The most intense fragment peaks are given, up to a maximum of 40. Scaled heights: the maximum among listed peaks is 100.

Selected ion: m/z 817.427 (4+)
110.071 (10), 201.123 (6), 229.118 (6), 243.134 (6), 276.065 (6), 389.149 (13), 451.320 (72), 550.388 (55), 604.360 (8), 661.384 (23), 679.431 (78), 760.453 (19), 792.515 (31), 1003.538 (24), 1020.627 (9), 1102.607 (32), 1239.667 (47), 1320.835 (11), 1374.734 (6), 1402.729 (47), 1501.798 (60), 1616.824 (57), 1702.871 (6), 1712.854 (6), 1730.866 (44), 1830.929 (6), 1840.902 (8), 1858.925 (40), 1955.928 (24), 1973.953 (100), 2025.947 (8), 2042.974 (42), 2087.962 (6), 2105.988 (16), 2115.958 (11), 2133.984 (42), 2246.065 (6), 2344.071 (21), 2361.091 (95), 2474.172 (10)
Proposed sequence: (tmtpro)-EGLGVNEVHYVDNQDC(cam)IDLIEVK(tmtpro)
Estimated confidence: 99%
Modified residues: a TMTpro tag on the N-terminus, carbamidomethylation on C16 and a TMTpro tag on K23
Chemical formula: C130[13C]14H230N32[15N]4O47S
Precursor neutral mass: 3265.679 Da
Annotation: 1973.953 b15; 679.431 y3; 451.320 y1; 1501.798 b11; 1616.824 b12; 550.388 y2; 1239.667 b9; 1402.729 b10; 1730.866 b13; 2133.984 b16; 1858.925 b14; 1102.607 b8; 792.515 y4; 1955.928 b15-H2O; 1003.538 b7; 661.384 b4; 2344.071 b18-H2O; 760.453 b5; 2105.988 a16; 389.149 internal DC(cam)I; 2115.958 b16-H2O; 110.071 H immonium; 1020.627 y6; 604.360 b3; 1840.902 b14-H2O; 1374.734 a10; 243.134 internal IE; 1712.854 b13-H2O; 201.123 internal EV-CO; 229.118 internal EV; 1830.929 a14; 1702.871 a13; 276.065 internal DC(cam)

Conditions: This sample is of Rattus norvegicus origin. Proteins were subjected to digestion with trypsin. Mass spectrometer used: Q Exactive HF.